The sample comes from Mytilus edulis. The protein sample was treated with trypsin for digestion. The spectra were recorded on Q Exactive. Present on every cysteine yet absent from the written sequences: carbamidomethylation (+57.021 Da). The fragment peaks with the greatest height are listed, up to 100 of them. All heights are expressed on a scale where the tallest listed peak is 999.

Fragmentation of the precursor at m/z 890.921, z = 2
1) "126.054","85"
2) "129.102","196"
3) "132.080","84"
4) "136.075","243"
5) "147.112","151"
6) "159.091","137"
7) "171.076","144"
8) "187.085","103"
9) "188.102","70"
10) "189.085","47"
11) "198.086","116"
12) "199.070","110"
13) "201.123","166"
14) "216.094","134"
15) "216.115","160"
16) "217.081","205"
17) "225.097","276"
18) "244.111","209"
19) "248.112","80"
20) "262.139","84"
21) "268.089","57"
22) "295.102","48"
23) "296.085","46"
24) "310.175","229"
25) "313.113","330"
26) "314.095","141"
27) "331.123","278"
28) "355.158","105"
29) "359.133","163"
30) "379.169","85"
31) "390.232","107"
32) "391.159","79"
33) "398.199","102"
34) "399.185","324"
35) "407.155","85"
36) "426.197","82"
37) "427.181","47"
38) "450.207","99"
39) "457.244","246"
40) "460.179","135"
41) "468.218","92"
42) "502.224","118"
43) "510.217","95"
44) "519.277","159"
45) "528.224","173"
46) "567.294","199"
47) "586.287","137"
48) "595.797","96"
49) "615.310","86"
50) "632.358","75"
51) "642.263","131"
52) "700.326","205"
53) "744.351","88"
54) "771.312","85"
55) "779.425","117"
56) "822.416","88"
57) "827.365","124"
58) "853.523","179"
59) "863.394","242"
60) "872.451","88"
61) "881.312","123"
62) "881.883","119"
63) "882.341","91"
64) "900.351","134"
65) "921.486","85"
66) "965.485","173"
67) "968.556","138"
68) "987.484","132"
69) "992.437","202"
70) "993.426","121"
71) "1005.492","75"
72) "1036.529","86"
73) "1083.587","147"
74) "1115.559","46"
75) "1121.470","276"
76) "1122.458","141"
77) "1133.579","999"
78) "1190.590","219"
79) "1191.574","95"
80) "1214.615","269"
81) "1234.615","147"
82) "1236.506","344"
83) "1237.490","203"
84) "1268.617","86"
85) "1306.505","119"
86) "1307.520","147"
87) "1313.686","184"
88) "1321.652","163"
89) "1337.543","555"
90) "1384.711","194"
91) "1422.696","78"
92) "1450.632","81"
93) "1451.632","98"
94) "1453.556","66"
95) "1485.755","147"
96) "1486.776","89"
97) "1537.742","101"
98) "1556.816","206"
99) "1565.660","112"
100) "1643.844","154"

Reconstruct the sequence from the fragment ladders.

The 2+ precursor ion, m/z 890.921, has neutral mass 1779.827 Da.

The y ladder begins at 19.018 (water plus a proton) and is read from the C-terminus:
y1 147.112: +128.094 = K
y2 262.139: +115.027 = D
y3 390.232: +128.093 = K
y4 519.277: +129.045 = E
y5 632.358: +113.081 = L/I
y6 779.425: +147.067 = F
y? 965.485: +186.060 = a gap, perhaps W, or A + D, or E + G
y? 1036.529: +71.044 = A
y? 1133.579: +97.050 = P
y? 1234.615: +101.036 = T
y? 1321.652: +87.037 = S
y? 1422.696: +101.044 = T
y? 1537.742: +115.046 = D
Remainder from the last y ion to MH+: 243.09 = a gap, perhaps D + Q, or E + N, or G + W

b series, read from the N-terminus, starting from a proton (1.007):
b2 244.111: +243.104 = a gap, perhaps D + K, or D + Q, or E + N, or G + W
b3 359.133: +115.022 = D
b4 460.179: +101.046 = T

From these steps alone: <gap 243.104>DTSTPA<gap 186.060>FLEKDK. Any L could be I.

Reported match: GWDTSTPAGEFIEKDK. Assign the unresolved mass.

Gap 243.104 -> GW (243.101)
Gap 186.060 -> GE (186.064)
Total: 1779.832 Da calculated, 1779.827 Da from the precursor.

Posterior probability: 99%
Assignments: 147.112 = y1; 262.139 = y2; 390.232 = y3; 519.277 = y4; 632.358 = y5; 779.425 = y6; 965.485 = y8; 1036.529 = y9; 1133.579 = y10; 567.294 = y10++; 1234.615 = y11; 1321.652 = y12; 1422.696 = y13; 1537.742 = y14; 244.111 = b2; 359.133 = b3; 460.179 = b4; 129.102 = y1-H2O; 1115.559 = y10-H2O; 216.115 = a2; 355.158 = internal PAGE; 502.224 = internal PAGEF; 615.310 = internal PAGEFI; 159.091 = immonium W